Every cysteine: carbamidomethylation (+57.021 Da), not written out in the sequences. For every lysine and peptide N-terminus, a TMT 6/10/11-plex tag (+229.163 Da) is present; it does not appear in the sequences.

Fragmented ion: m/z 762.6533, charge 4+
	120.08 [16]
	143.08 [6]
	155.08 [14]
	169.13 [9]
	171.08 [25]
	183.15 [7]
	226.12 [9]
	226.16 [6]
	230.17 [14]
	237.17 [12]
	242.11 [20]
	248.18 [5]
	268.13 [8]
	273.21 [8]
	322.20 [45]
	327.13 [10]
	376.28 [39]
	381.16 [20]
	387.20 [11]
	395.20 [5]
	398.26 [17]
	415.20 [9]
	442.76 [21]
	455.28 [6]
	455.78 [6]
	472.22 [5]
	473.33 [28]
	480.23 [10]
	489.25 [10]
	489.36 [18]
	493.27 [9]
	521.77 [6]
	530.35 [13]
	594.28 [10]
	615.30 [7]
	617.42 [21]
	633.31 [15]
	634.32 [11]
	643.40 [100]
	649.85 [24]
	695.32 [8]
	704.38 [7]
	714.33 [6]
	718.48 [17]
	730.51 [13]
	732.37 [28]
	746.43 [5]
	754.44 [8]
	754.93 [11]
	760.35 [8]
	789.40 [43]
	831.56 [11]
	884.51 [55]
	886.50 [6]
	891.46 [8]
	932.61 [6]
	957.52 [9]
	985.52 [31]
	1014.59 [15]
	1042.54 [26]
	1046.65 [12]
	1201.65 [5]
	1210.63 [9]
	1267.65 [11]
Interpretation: GSDGSVGPVGPAGPIGSAGPP(ox)GFP(ox)GAP(ox)GPK
Certainty: moderate, 70%
Observed mass: 3046.584 Da
What each peak is:
- 376.28: y1
- 473.33: y2
- 237.17: y2(2+)
- 530.35: y3
- 643.40: y4
- 322.20: y4(2+)
- 884.51: y7
- 442.76: y7(2+)
- 1201.65: y10
- 649.85: y11(2+)
- 489.25: b3
- 633.31: b5
- 732.37: b6
- 789.40: b7
- 985.52: b9
- 1042.54: b10
- 1210.63: b12
- 1267.65: b13
- 754.44: y6-NH3
- 615.30: b5-H2O
- 704.38: a6
- 957.52: a9
- 143.08: P(ox)G-CO internal
- 155.08: GP internal
- 171.08: P(ox)G internal
- 226.12: GPA internal
- 242.11: P(ox)GA internal
- 268.13: GPP(ox) internal
- 415.20: PP(ox)GF internal
- 120.08: F immonium
- 230.17: whole tag

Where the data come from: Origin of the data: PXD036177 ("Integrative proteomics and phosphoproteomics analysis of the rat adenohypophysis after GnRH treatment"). The specimen is from Rattus norvegicus. Sample details: material: adenohypophysis; multiplexed conditions: negative control and GnRH (gonadorelin) treated. Proteolysis: trypsin. Spectra from Q Exactive HF, fragmentation method HCD.